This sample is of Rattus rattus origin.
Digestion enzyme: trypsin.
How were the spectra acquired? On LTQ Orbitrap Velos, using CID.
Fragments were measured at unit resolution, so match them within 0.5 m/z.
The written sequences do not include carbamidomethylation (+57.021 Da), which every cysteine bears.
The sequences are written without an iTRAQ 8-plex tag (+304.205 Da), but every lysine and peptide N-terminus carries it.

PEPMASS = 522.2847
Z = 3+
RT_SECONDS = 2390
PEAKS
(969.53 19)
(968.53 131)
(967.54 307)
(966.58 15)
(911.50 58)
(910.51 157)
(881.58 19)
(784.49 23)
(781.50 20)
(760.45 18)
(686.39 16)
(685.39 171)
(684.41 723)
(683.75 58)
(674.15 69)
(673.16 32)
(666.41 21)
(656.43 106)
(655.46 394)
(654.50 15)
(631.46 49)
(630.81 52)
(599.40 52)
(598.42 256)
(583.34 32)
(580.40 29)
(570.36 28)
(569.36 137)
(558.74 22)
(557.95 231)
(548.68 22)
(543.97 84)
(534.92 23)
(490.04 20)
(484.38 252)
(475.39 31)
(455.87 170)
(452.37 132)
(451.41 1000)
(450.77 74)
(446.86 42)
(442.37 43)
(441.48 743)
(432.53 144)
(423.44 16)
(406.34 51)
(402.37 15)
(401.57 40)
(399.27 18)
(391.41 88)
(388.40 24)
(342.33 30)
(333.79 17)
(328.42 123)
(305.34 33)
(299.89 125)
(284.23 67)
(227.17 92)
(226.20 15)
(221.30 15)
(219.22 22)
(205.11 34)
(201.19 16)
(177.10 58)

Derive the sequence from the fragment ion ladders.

For precursor m/z 522.2847 and charge 3+: neutral mass 1563.832 Da.

y-ion ladder, read starting at the C-terminus, from H2O plus a proton (19.018):
y1 451.41: +432.39 = K(+304.21)
y2 598.42: +147.01 = F
y3 655.46: +57.04 = G
y4 784.49: +129.03 = E
y5 881.58: +97.09 = P
From the last y ion up to MH+: 683.26 = a stretch of undetermined residues

Here is the b series, read from the N-terminus and starting from a proton (1.007):
b1 406.34: +405.33 = T with the terminal +304.21
b2 569.36: +163.02 = Y
b3 684.41: +115.05 = D
b4 781.50: +97.09 = P
b5 910.51: +129.01 = E
b6 967.54: +57.03 = G
From the last b ion to the whole peptide (MH+, less water): 579.29 = maybe F + K(+304.21), or K(+304.21) + M(+15.99); order not shown

The matching peptide is TYDPEGFK; 1563.839 Da is its calculated mass.

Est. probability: 0.99
Fragment ions:
y2 2+ 299.89
y3 2+ 328.42
b4 2+ 391.41
b1 406.34
y5-H2O 2+ 432.53
y5 2+ 441.48
b5-H2O 2+ 446.86
y1 451.41
y1 isotope 452.37
b5 2+ 455.87
b6-H2O 2+ 475.39
b6 2+ 484.38
b7 2+ 557.95
b2 569.36
b2 isotope 570.36
y2 598.42
y2 isotope 599.40
y3 655.46
b3-H2O 666.41
b3 684.41
b3 isotope 685.39
b4 781.50
y4 784.49
y5 881.58
b5 910.51
b5 isotope 911.50
b6 967.54
b6 isotope 968.53